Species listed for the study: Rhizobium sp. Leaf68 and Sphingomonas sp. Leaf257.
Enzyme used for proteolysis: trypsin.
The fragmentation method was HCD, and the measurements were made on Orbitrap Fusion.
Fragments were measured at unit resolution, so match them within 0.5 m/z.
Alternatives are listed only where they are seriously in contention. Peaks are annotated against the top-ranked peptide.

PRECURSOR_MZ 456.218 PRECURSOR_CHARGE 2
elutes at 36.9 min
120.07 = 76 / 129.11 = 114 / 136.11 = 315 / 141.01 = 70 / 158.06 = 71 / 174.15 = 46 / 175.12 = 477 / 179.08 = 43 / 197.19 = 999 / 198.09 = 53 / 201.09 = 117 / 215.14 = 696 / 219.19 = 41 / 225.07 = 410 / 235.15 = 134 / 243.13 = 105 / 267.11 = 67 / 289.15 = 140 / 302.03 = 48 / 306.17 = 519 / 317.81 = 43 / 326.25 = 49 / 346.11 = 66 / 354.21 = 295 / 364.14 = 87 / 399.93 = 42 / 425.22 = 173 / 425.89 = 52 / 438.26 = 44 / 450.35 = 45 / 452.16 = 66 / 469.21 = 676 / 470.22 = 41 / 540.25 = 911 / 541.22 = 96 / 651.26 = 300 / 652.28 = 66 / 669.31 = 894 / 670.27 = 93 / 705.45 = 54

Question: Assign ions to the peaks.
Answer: y1 at 175.12, y2 at 306.17, y3 at 469.21, y4 at 540.25, y5 at 669.31, b2 at 243.13, y1-NH3 at 158.06, y2-NH3 at 289.15, y3-NH3 at 452.16, b2-H2O at 225.07, b3-H2O at 354.21, b4-H2O at 425.22, a2 at 215.14, imm(Y) at 136.11, y3 isotope at 470.22, y4 isotope at 541.22, y5 isotope at 670.27

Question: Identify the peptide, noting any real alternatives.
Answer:
1. ELEAYMR (confidence 0.99)

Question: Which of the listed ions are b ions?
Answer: b2.